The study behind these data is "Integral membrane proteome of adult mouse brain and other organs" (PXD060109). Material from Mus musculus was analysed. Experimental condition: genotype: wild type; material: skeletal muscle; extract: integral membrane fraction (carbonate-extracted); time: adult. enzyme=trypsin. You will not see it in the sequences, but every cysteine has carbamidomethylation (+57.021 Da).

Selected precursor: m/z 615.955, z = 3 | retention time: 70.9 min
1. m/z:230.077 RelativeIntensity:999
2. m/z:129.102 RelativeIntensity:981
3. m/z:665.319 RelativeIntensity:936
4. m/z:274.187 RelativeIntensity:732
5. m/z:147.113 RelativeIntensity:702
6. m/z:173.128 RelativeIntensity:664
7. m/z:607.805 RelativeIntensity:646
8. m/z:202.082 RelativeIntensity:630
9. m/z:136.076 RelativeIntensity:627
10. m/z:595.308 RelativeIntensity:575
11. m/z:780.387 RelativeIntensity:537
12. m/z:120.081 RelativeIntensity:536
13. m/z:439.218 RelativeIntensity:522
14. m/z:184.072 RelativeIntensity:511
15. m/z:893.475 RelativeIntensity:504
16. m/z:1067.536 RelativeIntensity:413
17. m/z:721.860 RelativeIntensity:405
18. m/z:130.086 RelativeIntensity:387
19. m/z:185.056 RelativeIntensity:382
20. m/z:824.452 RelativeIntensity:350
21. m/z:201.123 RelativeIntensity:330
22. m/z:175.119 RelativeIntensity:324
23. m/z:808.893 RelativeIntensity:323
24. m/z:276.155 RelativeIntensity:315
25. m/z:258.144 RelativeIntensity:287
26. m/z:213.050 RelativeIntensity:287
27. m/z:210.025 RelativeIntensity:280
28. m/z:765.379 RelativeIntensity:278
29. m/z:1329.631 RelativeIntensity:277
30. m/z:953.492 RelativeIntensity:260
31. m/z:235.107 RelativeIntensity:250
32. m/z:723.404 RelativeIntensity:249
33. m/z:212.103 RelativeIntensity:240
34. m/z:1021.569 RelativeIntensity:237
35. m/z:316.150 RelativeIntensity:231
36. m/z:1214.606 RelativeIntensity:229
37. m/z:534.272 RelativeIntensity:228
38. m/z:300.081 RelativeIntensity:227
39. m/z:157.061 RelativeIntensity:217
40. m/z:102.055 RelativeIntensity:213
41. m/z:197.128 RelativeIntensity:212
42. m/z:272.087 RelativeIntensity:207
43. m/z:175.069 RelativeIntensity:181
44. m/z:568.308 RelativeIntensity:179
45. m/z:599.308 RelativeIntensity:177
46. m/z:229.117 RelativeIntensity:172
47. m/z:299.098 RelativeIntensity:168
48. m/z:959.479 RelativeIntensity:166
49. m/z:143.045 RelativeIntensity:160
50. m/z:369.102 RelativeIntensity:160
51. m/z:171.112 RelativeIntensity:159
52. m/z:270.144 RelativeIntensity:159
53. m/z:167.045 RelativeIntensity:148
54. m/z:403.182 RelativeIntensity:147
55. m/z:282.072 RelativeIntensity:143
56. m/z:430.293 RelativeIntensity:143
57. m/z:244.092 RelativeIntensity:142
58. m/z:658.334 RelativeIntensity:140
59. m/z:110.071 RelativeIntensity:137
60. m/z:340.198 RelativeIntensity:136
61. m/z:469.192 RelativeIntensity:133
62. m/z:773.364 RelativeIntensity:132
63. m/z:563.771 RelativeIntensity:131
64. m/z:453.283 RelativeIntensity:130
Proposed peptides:
1) NDSSLDFNETKGVYEK | 0.99
Modifications: none
Calculated mass: 1844.8428 Da
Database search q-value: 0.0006
Precursor neutral mass: 1844.843 Da
Matched peaks:
1. m/z:230.077 RelativeIntensity:999 assignment:b2
2. m/z:129.102 RelativeIntensity:981 assignment:y1-H2O
3. m/z:665.319 RelativeIntensity:936 assignment:y11²⁺
4. m/z:274.187 RelativeIntensity:732 assignment:?
5. m/z:147.113 RelativeIntensity:702 assignment:y1
6. m/z:173.128 RelativeIntensity:664 assignment:SL-CO internal
7. m/z:607.805 RelativeIntensity:646 assignment:y10²⁺
8. m/z:202.082 RelativeIntensity:630 assignment:a2
9. m/z:136.076 RelativeIntensity:627 assignment:imm Y
10. m/z:595.308 RelativeIntensity:575 assignment:y5
11. m/z:780.387 RelativeIntensity:537 assignment:?
12. m/z:120.081 RelativeIntensity:536 assignment:imm F
13. m/z:439.218 RelativeIntensity:522 assignment:y3
14. m/z:184.072 RelativeIntensity:511 assignment:?
15. m/z:893.475 RelativeIntensity:504 assignment:?
16. m/z:1067.536 RelativeIntensity:413 assignment:y9
17. m/z:721.860 RelativeIntensity:405 assignment:y12²⁺
18. m/z:130.086 RelativeIntensity:387 assignment:y1-NH3
19. m/z:185.056 RelativeIntensity:382 assignment:?
20. m/z:824.452 RelativeIntensity:350 assignment:y7
21. m/z:201.123 RelativeIntensity:330 assignment:SL internal
22. m/z:175.119 RelativeIntensity:324 assignment:?
23. m/z:808.893 RelativeIntensity:323 assignment:y14²⁺
24. m/z:276.155 RelativeIntensity:315 assignment:y2
25. m/z:258.144 RelativeIntensity:287 assignment:y2-H2O
26. m/z:213.050 RelativeIntensity:287 assignment:b2-NH3
27. m/z:210.025 RelativeIntensity:280 assignment:?
28. m/z:765.379 RelativeIntensity:278 assignment:y13²⁺
29. m/z:1329.631 RelativeIntensity:277 assignment:y11
30. m/z:953.492 RelativeIntensity:260 assignment:y8
31. m/z:235.107 RelativeIntensity:250 assignment:?
32. m/z:723.404 RelativeIntensity:249 assignment:y6
33. m/z:212.103 RelativeIntensity:240 assignment:?
34. m/z:1021.569 RelativeIntensity:237 assignment:?
35. m/z:316.150 RelativeIntensity:231 assignment:SLD internal
36. m/z:1214.606 RelativeIntensity:229 assignment:y10
37. m/z:534.272 RelativeIntensity:228 assignment:y9²⁺
38. m/z:300.081 RelativeIntensity:227 assignment:b3-NH3
39. m/z:157.061 RelativeIntensity:217 assignment:?
40. m/z:102.055 RelativeIntensity:213 assignment:imm E
41. m/z:197.128 RelativeIntensity:212 assignment:?
42. m/z:272.087 RelativeIntensity:207 assignment:?
43. m/z:175.069 RelativeIntensity:181 assignment:?
44. m/z:568.308 RelativeIntensity:179 assignment:?
45. m/z:599.308 RelativeIntensity:177 assignment:?
46. m/z:229.117 RelativeIntensity:172 assignment:LD internal
47. m/z:299.098 RelativeIntensity:168 assignment:b3-H2O
48. m/z:959.479 RelativeIntensity:166 assignment:?
49. m/z:143.045 RelativeIntensity:160 assignment:?
50. m/z:369.102 RelativeIntensity:160 assignment:?
51. m/z:171.112 RelativeIntensity:159 assignment:?
52. m/z:270.144 RelativeIntensity:159 assignment:?
53. m/z:167.045 RelativeIntensity:148 assignment:?
54. m/z:403.182 RelativeIntensity:147 assignment:DSSL internal
55. m/z:282.072 RelativeIntensity:143 assignment:?
56. m/z:430.293 RelativeIntensity:143 assignment:?
57. m/z:244.092 RelativeIntensity:142 assignment:NE internal
58. m/z:658.334 RelativeIntensity:140 assignment:?
59. m/z:110.071 RelativeIntensity:137 assignment:?
60. m/z:340.198 RelativeIntensity:136 assignment:?
61. m/z:469.192 RelativeIntensity:133 assignment:?
62. m/z:773.364 RelativeIntensity:132 assignment:?
63. m/z:563.771 RelativeIntensity:131 assignment:?
64. m/z:453.283 RelativeIntensity:130 assignment:?